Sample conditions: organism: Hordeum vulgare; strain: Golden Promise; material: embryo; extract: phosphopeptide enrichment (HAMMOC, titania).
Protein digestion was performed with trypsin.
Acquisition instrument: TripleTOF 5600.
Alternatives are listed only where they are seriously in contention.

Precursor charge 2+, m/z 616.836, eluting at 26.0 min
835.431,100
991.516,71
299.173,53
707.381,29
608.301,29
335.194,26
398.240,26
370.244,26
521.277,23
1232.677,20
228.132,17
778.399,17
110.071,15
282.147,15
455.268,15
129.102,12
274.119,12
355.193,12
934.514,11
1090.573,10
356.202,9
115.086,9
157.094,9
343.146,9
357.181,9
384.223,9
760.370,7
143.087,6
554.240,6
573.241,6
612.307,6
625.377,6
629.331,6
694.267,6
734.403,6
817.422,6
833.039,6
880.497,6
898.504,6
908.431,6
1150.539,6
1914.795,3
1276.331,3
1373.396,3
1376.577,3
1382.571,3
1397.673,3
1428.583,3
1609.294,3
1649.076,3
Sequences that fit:
1. AAVGVGAVSWSTK (prob. 0.99)
Mods: none
Formula: C55H89N15O17
Calculated monoisotopic mass: 1231.6561 Da
Intensity explained: 71%
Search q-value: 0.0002
Observed mass: 1231.657 Da
Stretches of unproven order: S11-K13
Annotated peaks:
835.431,100 "y8"
991.516,71 "y10"
299.173,53 "b4"
707.381,29 "y6"
608.301,29 "y5"
335.194,26 "y3"
398.240,26 "b5"
370.244,26 "a5"
521.277,23 "y4"
1232.677,20 "prec"
228.132,17 "?"
778.399,17 "y7"
110.071,15 "?"
282.147,15 "?"
455.268,15 "b6"
129.102,12 "y1-H2O"
274.119,12 "internal SW"
355.193,12 "?"
934.514,11 "y9"
1090.573,10 "y11"
356.202,9 "?"
115.086,9 "a2"
157.094,9 "?"
343.146,9 "?"
357.181,9 "?"
384.223,9 "?"
760.370,7 "?"
143.087,6 "?"
554.240,6 "?"
573.241,6 "?"
612.307,6 "?"
625.377,6 "b8"
629.331,6 "?"
694.267,6 "?"
734.403,6 "?"
817.422,6 "y8-H2O"
833.039,6 "?"
880.497,6 "?"
898.504,6 "?"
908.431,6 "?"
1150.539,6 "?"
1914.795,3 "?"
1276.331,3 "?"
1373.396,3 "?"
1376.577,3 "?"
1382.571,3 "?"
1397.673,3 "?"
1428.583,3 "?"
1609.294,3 "?"
1649.076,3 "?"